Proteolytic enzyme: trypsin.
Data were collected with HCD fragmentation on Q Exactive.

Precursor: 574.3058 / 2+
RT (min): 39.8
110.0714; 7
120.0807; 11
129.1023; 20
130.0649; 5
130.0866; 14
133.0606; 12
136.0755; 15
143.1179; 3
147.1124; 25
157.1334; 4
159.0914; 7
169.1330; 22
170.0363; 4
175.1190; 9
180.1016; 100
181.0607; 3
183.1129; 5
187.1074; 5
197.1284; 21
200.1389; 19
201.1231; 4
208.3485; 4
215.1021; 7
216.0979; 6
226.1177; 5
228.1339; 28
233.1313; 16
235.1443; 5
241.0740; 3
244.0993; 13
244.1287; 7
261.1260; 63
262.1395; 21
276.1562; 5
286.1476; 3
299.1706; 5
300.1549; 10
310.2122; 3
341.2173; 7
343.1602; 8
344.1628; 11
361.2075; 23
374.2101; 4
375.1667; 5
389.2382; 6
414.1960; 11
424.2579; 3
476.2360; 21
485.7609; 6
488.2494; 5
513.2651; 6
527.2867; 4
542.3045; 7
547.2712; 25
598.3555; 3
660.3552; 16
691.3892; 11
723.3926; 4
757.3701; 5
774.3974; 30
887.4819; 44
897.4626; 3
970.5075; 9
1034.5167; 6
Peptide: IM[Oxidation]INLADVDK
Certainty: near certain
Alternative assignments: nothing close
Modified residues: oxidation on M2 | Chemical formula: C49H86N12O17S | Calculated monoisotopic mass: 1146.5955 Da | Mass error: +1.4 ppm | Intensity explained: 59% | Bonds covered: 9 of 9 | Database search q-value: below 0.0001 | Order not fixed by the main ion series: none
Peaks accounted for: 147.1124 is y1+, 262.1395 is y2+, 361.2075 is y3+, 476.2360 is y4+, 547.2712 is y5+, 660.3552 is y6+, 774.3974 is y7+, 887.4819 is y8+, 1034.5167 is y9+, 261.1260 is b2+, 374.2101 is b3+, 488.2494 is b4+, 129.1023 is y1-H2O+, 130.0866 is y1-NH3+, 244.1287 is y2-H2O+, 757.3701 is y7-NH3+, 197.1284 is b2-CH4SO+, 310.2122 is b3-CH4SO+, 424.2579 is b4-CH4SO+, 233.1313 is a2+, 542.3045 is parent-CH4SO++, 187.1074 is internal DV-CO, 200.1389 is internal IN-CO, 215.1021 is internal DV, 228.1339 is internal IN, 299.1706 is internal NLA, 300.1549 is internal LAD, 341.2173 is internal INL, 375.1667 is internal M[Oxidation]IN, 414.1960 is internal NLAD